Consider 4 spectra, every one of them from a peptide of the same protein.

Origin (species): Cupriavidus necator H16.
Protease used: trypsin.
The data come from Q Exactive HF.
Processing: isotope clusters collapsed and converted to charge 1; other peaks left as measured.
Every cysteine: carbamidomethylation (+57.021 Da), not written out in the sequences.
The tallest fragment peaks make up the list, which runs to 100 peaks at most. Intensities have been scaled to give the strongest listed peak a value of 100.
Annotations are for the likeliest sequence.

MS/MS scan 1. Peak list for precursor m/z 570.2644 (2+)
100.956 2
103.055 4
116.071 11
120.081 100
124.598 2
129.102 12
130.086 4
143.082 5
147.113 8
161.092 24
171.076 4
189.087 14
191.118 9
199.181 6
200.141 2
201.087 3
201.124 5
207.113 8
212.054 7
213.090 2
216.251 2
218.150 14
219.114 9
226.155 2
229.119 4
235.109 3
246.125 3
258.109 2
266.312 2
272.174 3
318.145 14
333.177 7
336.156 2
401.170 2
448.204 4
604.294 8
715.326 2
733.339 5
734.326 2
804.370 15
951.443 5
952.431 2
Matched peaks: 147.113 y1; 218.150 y2; 333.177 y3; 448.204 y4; 604.294 y6; 733.339 y7; 804.370 y8; 951.443 y9; 189.087 b2; 336.156 b3; 129.102 y1-H2O; 130.086 y1-NH3; 200.141 y2-H2O; 201.124 y2-NH3; 715.326 y7-H2O; 171.076 b2-H2O; 318.145 b3-H2O; 161.092 a2; 191.118 int(FA-CO); 201.087 int(AE); 207.113 int(SF-CO); 219.114 int(FA); 235.109 int(SF); 258.109 int(AEG); 401.170 int(EGVD); 120.081 immonium F
Proposed sequence: TSFAEGVDN(deam)AK
Match confidence: secure, 99%

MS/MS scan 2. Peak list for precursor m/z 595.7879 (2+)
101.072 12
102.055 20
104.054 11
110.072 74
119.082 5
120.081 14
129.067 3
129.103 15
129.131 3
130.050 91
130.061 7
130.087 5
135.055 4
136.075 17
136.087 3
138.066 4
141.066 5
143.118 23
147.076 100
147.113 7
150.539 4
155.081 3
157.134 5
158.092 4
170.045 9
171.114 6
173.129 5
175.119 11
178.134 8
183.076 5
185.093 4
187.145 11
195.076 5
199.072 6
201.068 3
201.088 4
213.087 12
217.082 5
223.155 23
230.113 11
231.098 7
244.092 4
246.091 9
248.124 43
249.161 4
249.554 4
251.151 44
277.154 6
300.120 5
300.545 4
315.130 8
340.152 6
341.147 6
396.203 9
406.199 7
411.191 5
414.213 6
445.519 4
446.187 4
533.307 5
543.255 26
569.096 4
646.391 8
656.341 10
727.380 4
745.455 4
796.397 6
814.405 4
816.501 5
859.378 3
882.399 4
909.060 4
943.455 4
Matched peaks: 147.076 y1; 248.124 y2; 251.151 b2; 414.213 b3; 543.255 b4; 656.341 b5; 727.380 b6; 814.405 b7; 943.455 b8; 129.067 y1-H2O; 130.050 y1-NH3; 230.113 y2-H2O; 231.098 y2-NH3; 446.187 y4-H2O; 396.203 b3-H2O; 796.397 b7-H2O; 223.155 a2; 199.072 int(SE-H2O); 217.082 int(SE); 249.161 int(LY-CO); 277.154 int(LY); 406.199 int(LYE); 101.072 immonium Q; 102.055 immonium E; 110.072 immonium H; 136.075 immonium Y
Proposed sequence: HLYEIASETQ
Match confidence: secure, 99%

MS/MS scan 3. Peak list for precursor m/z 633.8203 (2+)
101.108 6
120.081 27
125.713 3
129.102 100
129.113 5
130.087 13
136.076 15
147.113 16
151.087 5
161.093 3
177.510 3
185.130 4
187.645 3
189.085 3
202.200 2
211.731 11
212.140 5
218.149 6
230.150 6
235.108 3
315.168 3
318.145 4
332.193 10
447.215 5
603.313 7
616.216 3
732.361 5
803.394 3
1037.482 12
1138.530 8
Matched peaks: 147.113 y1; 218.149 y2; 332.193 y3; 447.215 y4; 603.313 y6; 732.361 y7; 803.394 y8; 1037.482 y10; 1138.530 y11; 230.150 b2; 129.102 y1-H2O; 130.087 y1-NH3; 315.168 y3-NH3; 212.140 b2-H2O; 101.108 a1; 161.093 int(TS-CO); 189.085 int(TS); 235.108 int(SF); 120.081 immonium F
Proposed sequence: KTSFAEGVDNAK
Match confidence: secure, 99%

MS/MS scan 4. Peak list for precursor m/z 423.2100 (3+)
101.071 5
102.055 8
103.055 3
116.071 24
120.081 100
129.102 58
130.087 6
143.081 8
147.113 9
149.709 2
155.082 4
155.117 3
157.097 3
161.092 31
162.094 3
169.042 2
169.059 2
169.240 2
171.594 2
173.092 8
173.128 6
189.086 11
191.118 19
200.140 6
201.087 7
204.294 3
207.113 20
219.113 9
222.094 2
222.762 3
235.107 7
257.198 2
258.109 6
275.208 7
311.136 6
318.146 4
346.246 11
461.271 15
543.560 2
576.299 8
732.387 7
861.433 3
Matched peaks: 147.113 y1; 275.208 y2; 346.246 y3; 461.271 y4; 576.299 y5; 732.387 y7; 861.433 y8; 189.086 b2; 129.102 y1-H2O; 130.087 y1-NH3; 257.198 y2-H2O; 318.146 b3-H2O; 161.092 a2; 157.097 int(GV); 173.092 int(AE-CO); 191.118 int(FA-CO); 200.140 int(AK); 201.087 int(AE); 207.113 int(SF-CO); 219.113 int(FA); 235.107 int(SF); 258.109 int(AEG); 102.055 immonium E; 120.081 immonium F; 162.094 a2 isotope
Proposed sequence: TSFAEGVDN(deam)AKK
Match confidence: secure, 99%

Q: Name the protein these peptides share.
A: Phasin (phaP1, Q0KBV4).

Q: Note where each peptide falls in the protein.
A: KTSFAEGVDNAK (42-53), TSFAEGVDNAK (43-53), TSFAEGVDNAKK (43-54), HLYEIASETQ (85-94).

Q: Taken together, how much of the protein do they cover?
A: That is 23 of 192 residues, so 12%.